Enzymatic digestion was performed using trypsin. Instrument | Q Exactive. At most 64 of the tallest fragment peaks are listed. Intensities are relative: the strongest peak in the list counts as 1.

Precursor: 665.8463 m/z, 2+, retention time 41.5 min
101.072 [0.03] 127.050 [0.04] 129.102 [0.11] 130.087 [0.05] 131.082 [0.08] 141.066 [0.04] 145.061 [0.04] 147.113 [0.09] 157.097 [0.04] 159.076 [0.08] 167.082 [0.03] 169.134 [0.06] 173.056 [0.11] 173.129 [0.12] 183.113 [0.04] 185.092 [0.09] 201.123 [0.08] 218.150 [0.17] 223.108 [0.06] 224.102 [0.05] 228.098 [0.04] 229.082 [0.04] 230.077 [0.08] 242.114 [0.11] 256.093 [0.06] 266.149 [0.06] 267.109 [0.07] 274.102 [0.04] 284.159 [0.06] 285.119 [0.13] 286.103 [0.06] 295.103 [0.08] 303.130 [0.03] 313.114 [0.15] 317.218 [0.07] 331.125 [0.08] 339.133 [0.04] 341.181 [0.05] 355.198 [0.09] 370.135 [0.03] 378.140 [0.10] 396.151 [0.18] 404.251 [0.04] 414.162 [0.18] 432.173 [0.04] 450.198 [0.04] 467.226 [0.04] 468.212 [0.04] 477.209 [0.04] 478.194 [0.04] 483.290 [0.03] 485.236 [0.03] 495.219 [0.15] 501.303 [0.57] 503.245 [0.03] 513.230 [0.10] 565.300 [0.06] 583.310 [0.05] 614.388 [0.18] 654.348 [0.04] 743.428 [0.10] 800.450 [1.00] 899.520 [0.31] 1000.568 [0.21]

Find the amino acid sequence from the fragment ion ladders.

Precursor record: m/z 665.8463 | charge 2+ | neutral mass 1329.678 Da.

y ladder, starting at 19.018 for water plus a proton, read from the C-terminus:
y1 147.113: +128.095 = K
y2 218.150: +71.037 = A
y3 317.218: +99.068 = V
y4 404.251: +87.033 = S
y5 501.303: +97.052 = P
y6 614.388: +113.085 = L/I
y7 743.428: +129.040 = E
y8 800.450: +57.022 = G
y9 899.520: +99.070 = V
y10 1000.568: +101.048 = T
The whole peptide (MH+) lies 330.12 above the last y ion, matching an open gap

b ladder as read from the N-terminus, with a proton (1.007) as the base:
b2 173.056: +172.049 = a mass that would fit D + G
b3 230.077: +57.021 = G
b4 331.125: +101.048 = T
b5 432.173: +101.048 = T

Reading, N- to C-terminus: [172.049 Da]GTTVGELPSVAK (unresolved stretches are given as masses). I and L are not distinguished.

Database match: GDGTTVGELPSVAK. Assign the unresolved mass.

172.049 = GD (calculated 172.048)
The whole peptide comes to 1329.678 Da, against 1329.678 measured.

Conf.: confident
Assigned peaks: 129.10 [y1-H2O], 130.09 [y1-NH3], 131.08 [int. GT-CO], 141.07 [int. GT-H2O], 145.06 [a2], 147.11 [y1], 157.10 [int. VG], 159.08 [int. GT], 167.08 [int. PS-H2O], 173.06 [b2], 185.09 [int. PS], 201.12 [y2-NH3], 218.15 [y2], 230.08 [b3], 256.09 [int. DGT-H2O], 266.15 [int. PSV-H2O], 274.10 [int. DGT], 284.16 [int. PSV], 303.13 [a4], 313.11 [b4-H2O], 317.22 [y3], 331.13 [b4], 355.20 [int. PSVA], 404.25 [y4], 414.16 [b5-H2O], 432.17 [b5], 483.29 [y5-H2O], 501.30 [y5], 513.23 [b6-H2O], 614.39 [y6], 743.43 [y7], 800.45 [y8], 899.52 [y9], 1000.57 [y10]